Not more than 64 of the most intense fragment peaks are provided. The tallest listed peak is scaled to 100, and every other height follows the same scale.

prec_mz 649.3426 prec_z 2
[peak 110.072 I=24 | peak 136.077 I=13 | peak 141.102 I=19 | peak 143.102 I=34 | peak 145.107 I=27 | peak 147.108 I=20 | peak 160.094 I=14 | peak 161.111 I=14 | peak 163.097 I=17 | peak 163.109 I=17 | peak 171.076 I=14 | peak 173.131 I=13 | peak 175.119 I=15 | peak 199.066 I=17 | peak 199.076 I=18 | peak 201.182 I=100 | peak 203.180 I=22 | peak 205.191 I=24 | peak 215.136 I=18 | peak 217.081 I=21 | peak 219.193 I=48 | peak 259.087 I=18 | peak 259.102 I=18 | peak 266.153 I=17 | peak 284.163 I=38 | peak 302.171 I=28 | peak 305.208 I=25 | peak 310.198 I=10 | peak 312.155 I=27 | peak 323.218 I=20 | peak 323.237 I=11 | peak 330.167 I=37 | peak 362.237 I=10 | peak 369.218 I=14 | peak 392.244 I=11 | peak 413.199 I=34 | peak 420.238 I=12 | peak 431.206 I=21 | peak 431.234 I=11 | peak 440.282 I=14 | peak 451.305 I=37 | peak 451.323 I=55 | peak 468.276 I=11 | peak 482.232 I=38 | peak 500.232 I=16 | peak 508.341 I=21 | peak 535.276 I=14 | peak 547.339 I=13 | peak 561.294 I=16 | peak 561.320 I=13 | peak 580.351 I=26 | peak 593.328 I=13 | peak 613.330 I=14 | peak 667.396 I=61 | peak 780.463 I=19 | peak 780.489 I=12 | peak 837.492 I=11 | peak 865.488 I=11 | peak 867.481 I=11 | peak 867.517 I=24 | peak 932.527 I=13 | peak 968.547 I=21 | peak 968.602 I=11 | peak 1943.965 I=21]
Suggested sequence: [+42.0106]-SSLTSLSEK[+304.2054] - high
Modifications: acetylation on the N-terminus and an iTRAQ 8-plex tag on K9
Theoretical neutral mass: 1296.7080 Da
Precursor error: -28.7 ppm
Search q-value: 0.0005
Observed mass: 1296.671 Da
Identified fragments:
[peak 110.072 I=24 (none) | peak 136.077 I=13 (none) | peak 141.102 I=19 (none) | peak 143.102 I=34 (none) | peak 145.107 I=27 (none) | peak 147.108 I=20 (none) | peak 160.094 I=14 (none) | peak 161.111 I=14 (none) | peak 163.097 I=17 (none) | peak 163.109 I=17 (none) | peak 171.076 I=14 (none) | peak 173.131 I=13 (none) | peak 175.119 I=15 (none) | peak 199.066 I=17 (none) | peak 199.076 I=18 (none) | peak 201.182 I=100 (none) | peak 203.180 I=22 (none) | peak 205.191 I=24 (none) | peak 215.136 I=18 (none) | peak 217.081 I=21 (b(2)) | peak 219.193 I=48 (none) | peak 259.087 I=18 (none) | peak 259.102 I=18 (none) | peak 266.153 I=17 (none) | peak 284.163 I=38 (none) | peak 302.171 I=28 (a(3)) | peak 305.208 I=25 (none) | peak 310.198 I=10 (none) | peak 312.155 I=27 (b(3)-18) | peak 323.218 I=20 (none) | peak 323.237 I=11 (none) | peak 330.167 I=37 (b(3)) | peak 362.237 I=10 (none) | peak 369.218 I=14 (none) | peak 392.244 I=11 (none) | peak 413.199 I=34 (b(4)-18) | peak 420.238 I=12 (none) | peak 431.206 I=21 (b(4)) | peak 431.234 I=11 (none) | peak 440.282 I=14 (none) | peak 451.305 I=37 (none) | peak 451.323 I=55 (y(1)) | peak 468.276 I=11 (none) | peak 482.232 I=38 (none) | peak 500.232 I=16 (b(5)-18) | peak 508.341 I=21 (none) | peak 535.276 I=14 (none) | peak 547.339 I=13 (none) | peak 561.294 I=16 (none) | peak 561.320 I=13 (none) | peak 580.351 I=26 (y(2)) | peak 593.328 I=13 (none) | peak 613.330 I=14 (b(6)-18) | peak 667.396 I=61 (y(3)) | peak 780.463 I=19 (none) | peak 780.489 I=12 (y(4)) | peak 837.492 I=11 (none) | peak 865.488 I=11 (none) | peak 867.481 I=11 (none) | peak 867.517 I=24 (y(5)) | peak 932.527 I=13 (none) | peak 968.547 I=21 (y(6)) | peak 968.602 I=11 (none) | peak 1943.965 I=21 (none)]

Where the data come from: The sample material stems from Arachis hypogaea. The sample: run type: fraction series; material: shell; extract: high-pH reversed-phase peptide fraction; itraq channels: mixed treatment conditions. Digest: trypsin. Acquisition instrument: TripleTOF 5600.